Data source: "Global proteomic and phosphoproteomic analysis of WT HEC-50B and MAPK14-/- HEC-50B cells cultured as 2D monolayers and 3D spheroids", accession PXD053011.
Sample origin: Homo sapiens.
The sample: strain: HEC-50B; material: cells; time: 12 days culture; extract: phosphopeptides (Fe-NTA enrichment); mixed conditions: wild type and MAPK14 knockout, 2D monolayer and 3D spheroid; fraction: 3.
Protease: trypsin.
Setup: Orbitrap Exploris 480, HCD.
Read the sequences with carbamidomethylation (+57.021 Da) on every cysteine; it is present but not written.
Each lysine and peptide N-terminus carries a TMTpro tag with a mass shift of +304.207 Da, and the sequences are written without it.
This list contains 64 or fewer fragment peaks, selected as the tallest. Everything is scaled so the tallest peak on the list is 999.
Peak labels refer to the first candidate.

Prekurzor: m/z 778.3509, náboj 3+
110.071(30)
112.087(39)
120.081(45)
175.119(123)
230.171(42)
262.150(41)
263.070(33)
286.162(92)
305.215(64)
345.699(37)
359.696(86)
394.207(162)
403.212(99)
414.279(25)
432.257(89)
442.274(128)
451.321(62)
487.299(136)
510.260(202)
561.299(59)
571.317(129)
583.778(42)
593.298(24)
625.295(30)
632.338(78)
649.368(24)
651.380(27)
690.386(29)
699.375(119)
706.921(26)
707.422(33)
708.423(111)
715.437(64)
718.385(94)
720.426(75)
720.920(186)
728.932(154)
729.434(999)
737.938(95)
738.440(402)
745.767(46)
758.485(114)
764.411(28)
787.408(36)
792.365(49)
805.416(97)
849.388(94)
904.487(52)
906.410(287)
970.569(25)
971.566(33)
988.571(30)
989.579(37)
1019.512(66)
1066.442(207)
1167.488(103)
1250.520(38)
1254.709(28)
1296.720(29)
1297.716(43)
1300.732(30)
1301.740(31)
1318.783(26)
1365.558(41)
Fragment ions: {"110.07": "immonium H", "112.09": "immonium R-NH3", "120.08": "immonium F", "175.12": "y_1", "262.15": "y_2", "263.07": "int(DM[+15.9949])", "286.16": "b_2²⁺", "305.22": "whole tag", "359.70": "b_3²⁺", "394.21": "b_4-H2O²⁺", "403.21": "b_4²⁺", "414.28": "a_1", "432.26": "y_4", "442.27": "b_1", "510.26": "b_6²⁺", "561.30": "y_5", "571.32": "b_2", "583.78": "b_7²⁺", "625.30": "b_8-H2O²⁺", "632.34": "y_6", "690.39": "a_3", "718.39": "b_3", "787.41": "b_4-H2O", "792.37": "y_7", "805.42": "b_4", "849.39": "y_8", "904.49": "b_5", "906.41": "y_9", "1019.51": "b_6", "1066.44": "y_10", "1167.49": "y_11", "1250.52": "y_12-CH4SO", "1365.56": "y_13-CH4SO"}
Best hit: HEFSVDM[+15.9949]TCGGCAEAVSR
Probability: 0.99
Not ruled out: n/a
Mods: oxidation on M7 | Molecular formula: C88[13C]7H150N26[15N]2O34S3 | Mass error: +4.4 ppm | Bond coverage: 16 of 17 | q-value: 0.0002 | Protein: Copper transport protein ATOX1 (ATOX1, O00244) | Residues: 4-21 | Order taken from the database: A15-V16